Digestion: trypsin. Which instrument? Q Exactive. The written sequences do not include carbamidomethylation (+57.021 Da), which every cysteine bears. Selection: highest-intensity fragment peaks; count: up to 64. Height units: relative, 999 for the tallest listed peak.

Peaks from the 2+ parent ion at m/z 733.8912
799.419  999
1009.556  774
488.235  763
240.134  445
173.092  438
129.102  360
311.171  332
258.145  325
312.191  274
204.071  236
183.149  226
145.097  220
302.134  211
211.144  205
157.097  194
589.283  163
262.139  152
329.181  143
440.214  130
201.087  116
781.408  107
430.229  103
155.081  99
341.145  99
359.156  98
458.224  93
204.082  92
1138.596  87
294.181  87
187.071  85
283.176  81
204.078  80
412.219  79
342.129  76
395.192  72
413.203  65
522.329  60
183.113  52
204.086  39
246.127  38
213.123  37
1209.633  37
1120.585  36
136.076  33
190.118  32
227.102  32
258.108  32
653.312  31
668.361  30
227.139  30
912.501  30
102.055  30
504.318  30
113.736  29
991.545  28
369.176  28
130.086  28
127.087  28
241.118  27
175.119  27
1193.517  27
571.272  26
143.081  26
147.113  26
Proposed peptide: GVTAEPIPLTPEDK
Conf.: very strong, 99%
Modifications: none
Monoisotopic mass: 1465.7664 Da
Error: +1.0 ppm
Share of listed intensity explained: 83%
Bonds covered: 10 of 13
Observed mass: 1465.768 Da
Stretches of unproven order: G1-V2, P8-L9, P11-E12
Fragment assignments: imm. E = 102.055, a2 = 129.102, y1-NH3 = 130.086, internal TA-CO = 145.097, y1 = 147.113, internal TA-H2O = 155.081, b2 = 157.097, internal TA = 173.092, internal PI-CO = 183.149, internal AE = 201.087, internal PI = 211.144, internal EP = 227.102, b3-H2O = 240.134, b3 = 258.145, y2 = 262.139, internal PLT-H2O = 294.181, internal TAE = 302.134, b4-H2O = 311.171, internal PLT = 312.191, b4 = 329.181, internal PED = 342.129, a5 = 430.229, b5-H2O = 440.214, b5 = 458.224, y4 = 488.235, internal PIPLT = 522.329, y5-H2O = 571.272, y5 = 589.283, internal PLTPED = 653.312, b7 = 668.361, y7-H2O = 781.408, y7 = 799.419, y8 = 912.501, y9-H2O = 991.545, y9 = 1009.556, y10-H2O = 1120.585, y10 = 1138.596, y11 = 1209.633